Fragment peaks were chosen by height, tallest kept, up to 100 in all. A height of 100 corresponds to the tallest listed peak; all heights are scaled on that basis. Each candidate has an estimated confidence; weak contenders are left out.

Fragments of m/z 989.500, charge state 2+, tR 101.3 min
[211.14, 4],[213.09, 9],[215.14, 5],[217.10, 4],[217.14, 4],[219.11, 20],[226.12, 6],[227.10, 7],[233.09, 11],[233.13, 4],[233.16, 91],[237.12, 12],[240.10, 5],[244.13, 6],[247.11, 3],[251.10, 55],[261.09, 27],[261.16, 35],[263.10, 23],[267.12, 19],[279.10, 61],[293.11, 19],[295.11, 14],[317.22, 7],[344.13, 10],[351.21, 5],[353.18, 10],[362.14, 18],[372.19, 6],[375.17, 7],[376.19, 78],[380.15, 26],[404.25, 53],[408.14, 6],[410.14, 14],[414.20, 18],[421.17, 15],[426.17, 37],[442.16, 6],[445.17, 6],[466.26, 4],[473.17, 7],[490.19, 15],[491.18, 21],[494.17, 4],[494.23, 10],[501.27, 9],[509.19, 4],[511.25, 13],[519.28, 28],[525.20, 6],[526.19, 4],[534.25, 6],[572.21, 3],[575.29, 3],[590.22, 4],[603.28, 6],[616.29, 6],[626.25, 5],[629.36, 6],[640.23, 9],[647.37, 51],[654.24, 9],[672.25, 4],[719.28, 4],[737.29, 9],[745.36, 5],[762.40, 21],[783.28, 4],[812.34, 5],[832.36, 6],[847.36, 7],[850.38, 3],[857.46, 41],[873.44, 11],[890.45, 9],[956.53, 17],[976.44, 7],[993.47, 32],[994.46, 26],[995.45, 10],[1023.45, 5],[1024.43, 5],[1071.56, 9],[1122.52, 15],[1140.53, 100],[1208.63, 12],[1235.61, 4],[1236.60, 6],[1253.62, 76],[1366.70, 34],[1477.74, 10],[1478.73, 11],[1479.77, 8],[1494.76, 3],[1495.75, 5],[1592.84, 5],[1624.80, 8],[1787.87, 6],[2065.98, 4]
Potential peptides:
#1 TLIMGILNVNPDSFSDGGK	0.90
Mods: none; Chemical formula: C86H140N22O29S; Theoretical neutral mass: 1976.9877 Da; Explained intensity: 11%; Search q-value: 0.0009; Observed mass: 1976.985 Da; Stretches of unproven order: T1-L2, I3-I6, L7-N8, N10-P11, D12-S15, G17-K19
Ion assignments: 261.16 is y3 | 376.19 is y4 | 812.34 is y8 | 1023.45 is y10 | 1122.52 is y11 | 215.14 is b2 | 629.36 is b6 | 244.13 is y3-NH3 | 873.44 is y17-H2O 2+
Likely co-fragmented peptide: IFDYMETYDYEQLLFCQDKDSGLK [z=3] - 317.22 is y3 | 647.37 is y6 | 762.40 is y7 | 993.47 is y9

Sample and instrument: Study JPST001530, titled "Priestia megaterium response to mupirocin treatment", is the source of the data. Sample: Priestia megaterium NBRC 15308 = ATCC 14581. Recorded for this sample: strain: NBRC 15308 (ATCC 14581). The digesting enzyme was trypsin. Which instrument? Q Exactive.